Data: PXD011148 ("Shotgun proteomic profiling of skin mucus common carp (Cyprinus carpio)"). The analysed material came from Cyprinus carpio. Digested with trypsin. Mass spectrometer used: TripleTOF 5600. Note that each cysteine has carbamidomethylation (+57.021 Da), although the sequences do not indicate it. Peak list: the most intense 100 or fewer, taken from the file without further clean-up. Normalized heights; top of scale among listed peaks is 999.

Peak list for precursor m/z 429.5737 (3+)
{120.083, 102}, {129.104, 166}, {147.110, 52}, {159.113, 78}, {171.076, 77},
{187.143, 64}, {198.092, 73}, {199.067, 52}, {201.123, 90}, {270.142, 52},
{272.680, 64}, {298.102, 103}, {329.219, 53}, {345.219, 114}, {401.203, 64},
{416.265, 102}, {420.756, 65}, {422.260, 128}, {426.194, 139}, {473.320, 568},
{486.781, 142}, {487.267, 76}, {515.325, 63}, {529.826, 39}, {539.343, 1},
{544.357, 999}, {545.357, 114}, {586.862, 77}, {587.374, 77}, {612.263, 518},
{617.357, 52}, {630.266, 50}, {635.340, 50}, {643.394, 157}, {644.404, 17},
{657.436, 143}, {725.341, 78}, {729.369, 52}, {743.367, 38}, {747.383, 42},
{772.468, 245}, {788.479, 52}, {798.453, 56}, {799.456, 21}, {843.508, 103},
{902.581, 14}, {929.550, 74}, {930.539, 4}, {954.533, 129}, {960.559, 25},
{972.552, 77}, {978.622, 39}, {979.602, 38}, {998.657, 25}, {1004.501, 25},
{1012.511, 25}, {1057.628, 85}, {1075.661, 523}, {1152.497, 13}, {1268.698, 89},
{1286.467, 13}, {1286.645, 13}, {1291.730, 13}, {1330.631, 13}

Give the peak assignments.
y1	147.11
y4	473.32
y5	544.36
y5²⁺	272.68
y6	657.44
y6²⁺	329.22
y7	772.47
y8	843.51
y8²⁺	422.26
y9	972.55
y9²⁺	486.78
b6	630.27
b7	743.37
y1-H2O	129.10
y9-H2O	954.53
b4-H2O	426.19
b6-H2O	612.26
b7-H2O	725.34
y5 13C	545.36

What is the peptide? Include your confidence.
1. QSVEADIAGLRK, 0.95
2. QSVEADIAGLKR, 0.05

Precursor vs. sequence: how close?
The mass error is +0.2 ppm, as the calculated m/z is 429.5736.

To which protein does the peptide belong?
Keratin, type I cytoskeletal 19-like (LOC109047303, A0A8C2CX00), residues 178 to 189 (not unique: other genes encoding it, 1).

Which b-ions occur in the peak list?
b6 and b7.